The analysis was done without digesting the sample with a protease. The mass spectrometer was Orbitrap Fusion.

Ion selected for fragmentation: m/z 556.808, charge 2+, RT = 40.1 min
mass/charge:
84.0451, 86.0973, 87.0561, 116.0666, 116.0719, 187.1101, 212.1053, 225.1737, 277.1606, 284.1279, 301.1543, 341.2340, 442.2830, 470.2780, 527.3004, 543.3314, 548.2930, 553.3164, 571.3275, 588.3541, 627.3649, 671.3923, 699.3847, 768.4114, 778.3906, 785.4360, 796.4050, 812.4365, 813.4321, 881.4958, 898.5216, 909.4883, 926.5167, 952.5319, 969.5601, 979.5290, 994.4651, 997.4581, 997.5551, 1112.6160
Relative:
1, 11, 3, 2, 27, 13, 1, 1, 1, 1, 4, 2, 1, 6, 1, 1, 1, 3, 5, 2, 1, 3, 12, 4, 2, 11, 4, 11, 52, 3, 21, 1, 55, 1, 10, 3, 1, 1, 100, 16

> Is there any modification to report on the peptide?
No, none to report.

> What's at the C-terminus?
Proline, written P.

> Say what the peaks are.
84.0451: imm E-H2O, 86.0973: imm L/I, 87.0561: imm N, 116.0719: y1, 187.1101: y2, 277.1606: b5-H2O 2+, 341.2340: b3, 442.2830: a4, 470.2780: b4, 543.3314: a5, 553.3164: b5-H2O, 571.3275: b5, 671.3923: a6, 699.3847: b6, 785.4360: a7, 796.4050: b7-NH3, 813.4321: b7, 898.5216: a8, 909.4883: b8-NH3, 926.5167: b8, 969.5601: a9, 997.5551: b9, 1112.6160: p

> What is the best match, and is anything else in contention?
RLAETQNIAP
Posterior probability: 99%

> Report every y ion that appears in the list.
y1 and y2.

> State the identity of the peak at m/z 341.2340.
Ion: b3. m/z: 341.2340. Corresponds to the first 3 residues (RLA), charge 1+.

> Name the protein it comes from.
ATP-dependent zinc metalloprotease YME1L1 (YME1L1, Q96TA2), residues 224 to 233.

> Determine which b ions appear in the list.
b3, b4, b5, b6, b7, b8 and b9.